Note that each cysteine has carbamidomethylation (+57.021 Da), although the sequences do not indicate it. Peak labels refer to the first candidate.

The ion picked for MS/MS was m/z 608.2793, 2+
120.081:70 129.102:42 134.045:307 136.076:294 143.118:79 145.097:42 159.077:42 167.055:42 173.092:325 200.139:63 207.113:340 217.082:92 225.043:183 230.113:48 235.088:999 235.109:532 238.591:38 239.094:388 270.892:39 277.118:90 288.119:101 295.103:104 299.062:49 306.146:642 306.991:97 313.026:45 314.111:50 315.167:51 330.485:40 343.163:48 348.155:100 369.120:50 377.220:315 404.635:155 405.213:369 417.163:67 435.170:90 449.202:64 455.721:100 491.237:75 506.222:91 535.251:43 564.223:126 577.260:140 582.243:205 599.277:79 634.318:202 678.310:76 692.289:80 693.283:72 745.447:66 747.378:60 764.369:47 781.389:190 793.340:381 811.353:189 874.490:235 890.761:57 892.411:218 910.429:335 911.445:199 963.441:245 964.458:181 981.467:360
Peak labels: 120.081 -> imm F | 134.045 -> y1 | 136.076 -> imm Y | 145.097 -> int(AT-CO) | 173.092 -> int(AT) | 207.113 -> a2 | 217.082 -> y2-H2O | 230.113 -> int(TQ) | 235.088 -> y2 | 235.109 -> b2 | 277.118 -> int(FE) | 288.119 -> y3-H2O | 306.146 -> b3 | 348.155 -> int(FEA) | 377.220 -> a4 | 405.213 -> b4 | 417.163 -> y4-H2O | 435.170 -> y4 | 449.202 -> int(FEAT) | 506.222 -> int(TQFE) | 564.223 -> y5-H2O | 582.243 -> y5 | 599.277 -> p-H2O^2 | 634.318 -> b6 | 692.289 -> y6-H2O | 693.283 -> y6-NH3 | 764.369 -> b7-NH3 | 781.389 -> b7 | 793.340 -> y7-H2O | 811.353 -> y7 | 892.411 -> b8-H2O | 910.429 -> b8 | 963.441 -> b9-H2O | 964.458 -> b9-NH3 | 981.467 -> b9
Candidates:
* YAAVTQFEATD 0.99
PTMs: none
Elemental formula: C54H78N12O20
Monoisotopic mass: 1214.5455 Da
Precursor mass error: -1.2 ppm
Matched intensity: 75%
Backbone bonds with an ion: 8 of 10
Observed mass: 1214.544 Da

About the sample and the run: Sampled organism(s): Homo sapiens. These are HCD spectra.